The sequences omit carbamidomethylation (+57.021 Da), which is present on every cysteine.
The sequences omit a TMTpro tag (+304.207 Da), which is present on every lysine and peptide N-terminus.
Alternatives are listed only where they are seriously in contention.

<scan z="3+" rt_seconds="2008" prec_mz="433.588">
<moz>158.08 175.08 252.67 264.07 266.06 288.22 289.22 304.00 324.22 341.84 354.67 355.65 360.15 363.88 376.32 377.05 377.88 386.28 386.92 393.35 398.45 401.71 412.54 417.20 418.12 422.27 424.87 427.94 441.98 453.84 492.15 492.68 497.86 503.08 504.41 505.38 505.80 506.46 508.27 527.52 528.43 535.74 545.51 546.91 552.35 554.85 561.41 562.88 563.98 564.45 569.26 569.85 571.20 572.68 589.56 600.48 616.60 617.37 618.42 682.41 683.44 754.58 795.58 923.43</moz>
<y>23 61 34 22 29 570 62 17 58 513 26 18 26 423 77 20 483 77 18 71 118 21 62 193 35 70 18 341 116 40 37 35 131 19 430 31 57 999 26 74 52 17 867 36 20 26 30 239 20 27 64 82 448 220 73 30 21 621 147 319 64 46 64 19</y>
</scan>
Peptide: AQLHQELR
Reliability: firm, 99%
Elemental formula: C50[13C]7H96N16[15N]2O16
Monoisotopic mass: 1297.7427 Da
Matched intensity: 71%
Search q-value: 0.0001
Measured neutral mass: 1297.742 Da
Order taken from the database: none
Ions assigned: 158.08 = y1-NH3+; 175.08 = y1+; 288.22 = y2+; 341.84 = y5++; 376.32 = b1+; 377.88 = b4++; 398.45 = y6++; 417.20 = y3+; 418.12 = y3+ iso1; 427.94 = p-H2O+++; 441.98 = b5++; 504.41 = b2+; 505.38 = b2+ iso1; 506.46 = b6++; 545.51 = y4+; 562.88 = b7++; 600.48 = b3-NH3+; 617.37 = b3+; 618.42 = b3+ iso1; 682.41 = y5+; 683.44 = y5+ iso1; 754.58 = b4+; 795.58 = y6+

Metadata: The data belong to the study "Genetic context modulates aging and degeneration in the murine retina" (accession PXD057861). The sample under study is from Mus musculus. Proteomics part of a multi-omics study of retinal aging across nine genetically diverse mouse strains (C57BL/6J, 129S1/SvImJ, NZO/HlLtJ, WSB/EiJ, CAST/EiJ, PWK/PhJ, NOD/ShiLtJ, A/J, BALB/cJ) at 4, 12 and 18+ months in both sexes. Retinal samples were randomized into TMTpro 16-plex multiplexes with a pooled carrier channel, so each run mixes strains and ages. Experimental condition: material: retina; mixed conditions: nine mouse strains at 4, 12 and 18 months, both sexes, plus pooled carrier channel. Digestion: trypsin. The fragmentation method was CID, and the measurements were made on Orbitrap Eclipse. Fragments were measured at unit resolution, so match them within 0.5 m/z.